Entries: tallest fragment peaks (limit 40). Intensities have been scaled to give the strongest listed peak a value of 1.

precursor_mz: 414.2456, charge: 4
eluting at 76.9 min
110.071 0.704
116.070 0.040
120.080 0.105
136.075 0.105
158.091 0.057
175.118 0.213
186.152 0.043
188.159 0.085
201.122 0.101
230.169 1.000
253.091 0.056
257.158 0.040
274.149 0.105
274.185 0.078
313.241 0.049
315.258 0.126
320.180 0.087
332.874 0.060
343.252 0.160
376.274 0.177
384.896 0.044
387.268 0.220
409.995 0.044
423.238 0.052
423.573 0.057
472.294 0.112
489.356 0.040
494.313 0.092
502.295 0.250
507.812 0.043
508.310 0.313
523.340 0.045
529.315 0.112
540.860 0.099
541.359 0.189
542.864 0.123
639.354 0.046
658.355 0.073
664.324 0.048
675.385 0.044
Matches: {"[+229.1629]-IEGEK[+229.1629]HDIVR": 0.99}
Modifications: a TMT 6/10/11-plex tag on the N-terminus and a TMT 6/10/11-plex tag on K5 | Elemental formula: C67[13C]8H126N18[15N]2O21 | Precursor error: -5.0 ppm | Intensity explained: 71% | Backbone bonds with an ion: 9 of 9 | Residues whose order the peaks leave open: none
Matched peaks: y1 = 175.118, y2 = 274.185, y3 = 387.268, y4 = 502.295, y5 = 639.354, y5^2 = 320.180, y6^3 = 332.874, b1 = 343.252, b2 = 472.294, b3 = 529.315, b4 = 658.355, b5^2 = 508.310, b6^3 = 384.896, b7^3 = 423.238, y1-17 = 158.091, y2-17 = 257.158, a1 = 315.258, internal-HD = 253.091, imm(H) = 110.071, cleaved tag = 230.169, b7^3 M+1 = 423.573

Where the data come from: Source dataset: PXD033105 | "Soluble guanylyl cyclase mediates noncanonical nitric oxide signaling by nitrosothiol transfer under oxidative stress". Species listed for the study: Mus musculus and Rattus norvegicus. Cleavage enzyme: trypsin. Source instrument: Q Exactive HF.